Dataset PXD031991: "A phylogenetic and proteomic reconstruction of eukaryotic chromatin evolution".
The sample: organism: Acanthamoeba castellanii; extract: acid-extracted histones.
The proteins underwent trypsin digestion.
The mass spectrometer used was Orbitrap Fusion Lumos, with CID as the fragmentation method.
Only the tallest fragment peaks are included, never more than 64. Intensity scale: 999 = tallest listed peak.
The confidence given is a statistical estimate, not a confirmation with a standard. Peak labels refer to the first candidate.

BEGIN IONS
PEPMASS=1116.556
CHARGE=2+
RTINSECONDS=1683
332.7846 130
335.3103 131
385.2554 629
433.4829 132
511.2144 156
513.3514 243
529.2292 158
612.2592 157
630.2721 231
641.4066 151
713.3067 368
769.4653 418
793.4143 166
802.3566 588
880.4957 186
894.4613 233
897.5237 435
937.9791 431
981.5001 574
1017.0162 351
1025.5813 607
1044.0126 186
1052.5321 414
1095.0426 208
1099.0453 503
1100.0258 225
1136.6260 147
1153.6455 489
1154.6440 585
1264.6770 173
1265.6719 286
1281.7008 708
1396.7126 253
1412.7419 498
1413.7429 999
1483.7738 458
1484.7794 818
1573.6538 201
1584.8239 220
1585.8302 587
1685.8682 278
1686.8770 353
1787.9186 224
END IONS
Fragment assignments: 385.2554 = y3, 513.3514 = y4, 641.4066 = y5, 769.4653 = y6, 897.5237 = y7, 1025.5813 = y8, 1153.6455 = y9, 1281.7008 = y10, 1412.7419 = y11, 1483.7738 = y12, 1584.8239 = y13, 1685.8682 = y14, 880.4957 = y7-NH3, 1264.6770 = y10-NH3, 529.2292 = b6-H2O, 630.2721 = b7-H2O, 802.3566 = b9-H2O, 1154.6440 = y9 13C, 1484.7794 = y12 13C, 1686.8770 = y14 13C
Putative peptide: (+42.01)-SAASSTTTAMQQQQQQKPIR (confidence 99%)
Chemical formula: C90H154N30O34S
Backbone bonds with an ion: 12 of 19
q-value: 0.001
Protein: Methylmalonyl-CoA mutase, small subunit, C-terminus (NVIE_028640, A0A060HKU6)
Measured neutral mass: 2231.097 Da
Residues the ladder does not order: S1-T6, P18-R20